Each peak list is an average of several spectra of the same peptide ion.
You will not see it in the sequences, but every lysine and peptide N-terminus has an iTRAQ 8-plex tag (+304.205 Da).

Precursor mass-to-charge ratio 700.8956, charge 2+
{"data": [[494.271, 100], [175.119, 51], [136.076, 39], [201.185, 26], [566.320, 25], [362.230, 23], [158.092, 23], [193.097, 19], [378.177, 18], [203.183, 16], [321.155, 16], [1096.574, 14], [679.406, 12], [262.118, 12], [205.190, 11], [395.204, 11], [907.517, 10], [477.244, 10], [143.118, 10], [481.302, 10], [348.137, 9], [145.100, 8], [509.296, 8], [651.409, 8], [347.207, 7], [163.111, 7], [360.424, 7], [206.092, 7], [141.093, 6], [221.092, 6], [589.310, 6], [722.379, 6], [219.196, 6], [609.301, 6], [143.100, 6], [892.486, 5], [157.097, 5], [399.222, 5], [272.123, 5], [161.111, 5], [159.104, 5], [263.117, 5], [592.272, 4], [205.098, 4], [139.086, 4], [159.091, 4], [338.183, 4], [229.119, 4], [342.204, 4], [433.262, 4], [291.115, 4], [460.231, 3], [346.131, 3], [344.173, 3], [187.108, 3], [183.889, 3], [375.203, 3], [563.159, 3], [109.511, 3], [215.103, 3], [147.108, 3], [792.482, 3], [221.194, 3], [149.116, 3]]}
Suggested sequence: GFGILDVGYR
ID confidence: 0.99
Next best: none close
Bond coverage: 9 of 9 | Source protein: Photosystem II stability/assembly factor HCF136, chloroplastic (HCF136, O82660) | Protein positions: 332-341
Assignments: imm Y at 136.08; internal VG at 157.10; y1-NH3+ at 158.09; y1+ at 175.12; internal DV-CO at 187.11; internal GY-CO at 193.10; internal FG at 205.10; internal DV at 215.10; internal GY at 221.09; internal LD at 229.12; internal DVG at 272.12; y2-NH3+ at 321.16; y2+ at 338.18; internal ILD at 342.20; b1+ at 362.23; y3-NH3+ at 378.18; y3+ at 395.20; internal GILD at 399.22; y4-NH3+ at 477.24; a2+ at 481.30; y4+ at 494.27; b2+ at 509.30; b3+ at 566.32; y5-NH3+ at 592.27; y5+ at 609.30; a4+ at 651.41; b4+ at 679.41; y6+ at 722.38; b5+ at 792.48; y8+ at 892.49; b6+ at 907.52

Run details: Source species: Arabidopsis thaliana. Peptides were fragmented with HCD.